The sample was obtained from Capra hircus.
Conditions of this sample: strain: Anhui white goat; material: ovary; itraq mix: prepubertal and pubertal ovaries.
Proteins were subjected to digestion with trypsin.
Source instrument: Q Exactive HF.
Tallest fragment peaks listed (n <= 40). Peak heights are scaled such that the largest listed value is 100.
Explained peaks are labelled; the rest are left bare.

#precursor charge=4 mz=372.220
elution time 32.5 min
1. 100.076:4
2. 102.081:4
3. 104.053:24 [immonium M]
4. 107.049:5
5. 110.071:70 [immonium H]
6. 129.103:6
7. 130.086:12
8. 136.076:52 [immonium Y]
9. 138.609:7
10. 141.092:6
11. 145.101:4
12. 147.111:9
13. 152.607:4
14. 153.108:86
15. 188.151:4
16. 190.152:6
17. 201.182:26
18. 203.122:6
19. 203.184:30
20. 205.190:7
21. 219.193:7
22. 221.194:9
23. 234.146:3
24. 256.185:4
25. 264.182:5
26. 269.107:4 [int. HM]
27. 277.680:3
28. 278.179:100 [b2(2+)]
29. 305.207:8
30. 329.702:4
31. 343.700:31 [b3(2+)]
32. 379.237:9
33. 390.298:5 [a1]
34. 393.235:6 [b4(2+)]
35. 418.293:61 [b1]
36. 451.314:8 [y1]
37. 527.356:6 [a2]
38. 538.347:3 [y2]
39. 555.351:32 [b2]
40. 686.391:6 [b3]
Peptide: [+304.2054]-IHMVYSK[+304.2054], secure
Mods: an iTRAQ 8-plex tag on the N-terminus and an iTRAQ 8-plex tag on K7; Formula: C54[13C]14H112N16[15N]2O16S; Matched intensity: 60%; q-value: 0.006; From protein: U1 small nuclear ribonucleoprotein 70 kDa (A0A452F604); Neutral mass: 1484.851 Da; Residues the ladder does not order: none